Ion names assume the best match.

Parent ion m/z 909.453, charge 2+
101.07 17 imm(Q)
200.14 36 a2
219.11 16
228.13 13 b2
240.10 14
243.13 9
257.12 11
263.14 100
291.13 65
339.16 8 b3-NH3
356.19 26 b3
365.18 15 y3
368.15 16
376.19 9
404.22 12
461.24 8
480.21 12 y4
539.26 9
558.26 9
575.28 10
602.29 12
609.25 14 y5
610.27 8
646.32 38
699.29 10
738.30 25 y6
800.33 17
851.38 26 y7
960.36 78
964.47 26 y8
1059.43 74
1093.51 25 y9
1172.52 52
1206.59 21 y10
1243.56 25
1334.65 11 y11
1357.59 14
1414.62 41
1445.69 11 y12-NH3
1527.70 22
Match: NLQQQLELLEEDSMK
P(correct): 99%
Not ruled out: none found
Modified residues: none; Molecular formula: C76H128N20O29S; Cleavages seen: 11 of 14; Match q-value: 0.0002; Measured neutral mass: 1816.891 Da; Residues the ladder does not order: N1-L2, S13-K15

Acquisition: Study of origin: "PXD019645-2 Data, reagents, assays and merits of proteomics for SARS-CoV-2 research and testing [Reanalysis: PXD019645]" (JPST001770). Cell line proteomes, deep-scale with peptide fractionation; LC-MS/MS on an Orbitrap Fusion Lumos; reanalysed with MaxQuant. Proteolysis was carried out with trypsin. The data come from Orbitrap Fusion Lumos.